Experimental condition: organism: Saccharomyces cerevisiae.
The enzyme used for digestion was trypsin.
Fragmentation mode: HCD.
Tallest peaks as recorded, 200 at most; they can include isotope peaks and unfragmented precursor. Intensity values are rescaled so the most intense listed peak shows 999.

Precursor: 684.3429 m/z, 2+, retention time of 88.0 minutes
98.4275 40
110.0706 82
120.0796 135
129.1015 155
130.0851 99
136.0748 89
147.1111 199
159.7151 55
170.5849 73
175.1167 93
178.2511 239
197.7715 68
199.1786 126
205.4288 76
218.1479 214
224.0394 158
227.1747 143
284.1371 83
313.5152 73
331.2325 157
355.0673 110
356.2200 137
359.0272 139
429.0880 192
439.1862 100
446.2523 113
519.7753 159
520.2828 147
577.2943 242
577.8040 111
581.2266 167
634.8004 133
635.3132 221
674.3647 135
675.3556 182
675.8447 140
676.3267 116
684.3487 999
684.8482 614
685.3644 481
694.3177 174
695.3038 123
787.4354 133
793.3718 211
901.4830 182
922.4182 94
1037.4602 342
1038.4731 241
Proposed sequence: VDDHNLVEDLAK [99%]
PTMs: none; Formula: C58H94N16O22; Calculated monoisotopic mass: 1366.6729 Da; Matched intensity: 35%; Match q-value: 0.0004
Identified fragments:
ion	m/z
immonium H	110.0706
y1-H2O	129.1015
y1-NH3	130.0851
y1	147.1111
y2	218.1479
y3	331.2325
y4	446.2523
y9(2+)	519.7753
y10(2+)	577.2943
b5	581.2266
y11(2+)	634.8004
y6	674.3647
b6	694.3177
y7	787.4354
b7	793.3718
y8	901.4830
b8	922.4182
b9	1037.4602